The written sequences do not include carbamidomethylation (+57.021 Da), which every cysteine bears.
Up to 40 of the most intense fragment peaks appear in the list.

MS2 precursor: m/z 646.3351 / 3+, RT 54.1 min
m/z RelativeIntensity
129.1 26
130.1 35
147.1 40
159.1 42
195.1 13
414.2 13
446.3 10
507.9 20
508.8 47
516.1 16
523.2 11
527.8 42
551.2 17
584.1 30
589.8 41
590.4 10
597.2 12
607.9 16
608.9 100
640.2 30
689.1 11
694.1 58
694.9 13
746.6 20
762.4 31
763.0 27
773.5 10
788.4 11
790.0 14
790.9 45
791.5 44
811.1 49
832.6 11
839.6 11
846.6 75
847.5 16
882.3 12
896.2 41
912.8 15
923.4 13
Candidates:
1. LGWGHGDAEIIARDEAVK - leaning, 70%
2. LGWGHGDAEIIAREDAVK - doubtful, 25%
Different peptides fit this precursor.
Neutral mass: 1935.983 Da
What each peak is (top candidate): 129.1: y1-H2O, 147.1: y1, 159.1: W immonium, 414.2: b4, 446.3: y4, 507.9: y9 2+, 508.8: y14 3+, 523.2: a5, 527.8: y15 3+, 551.2: b5, 589.8: y16 3+, 607.9: y11 2+, 608.9: y17 3+, 689.1: b13 2+, 694.1: y13 2+, 746.6: b14 2+, 762.4: y14 2+, 788.4: y7, 790.9: y15 2+, 811.1: b15 2+, 846.6: b16 2+, 896.2: b17 2+, 912.8: y17 2+, 923.4: b9

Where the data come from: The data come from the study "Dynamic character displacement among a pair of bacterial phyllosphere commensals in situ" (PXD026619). Organisms in this study: Rhizobium sp. Leaf68 and Sphingomonas sp. Leaf257. Two leaf commensal bacteria, Sphingomonas Leaf257 and Rhizobium Leaf68, were recovered from Arabidopsis phyllosphere after mono- or co-colonization and their proteomes compared. Growth on agar served as a reference to in planta conditions. The aim was to test whether co-occurrence shifts proteome allocation. Digestion was done with trypsin. Setup: Orbitrap Fusion, HCD. Expect fragment mass errors of up to 0.5 m/z.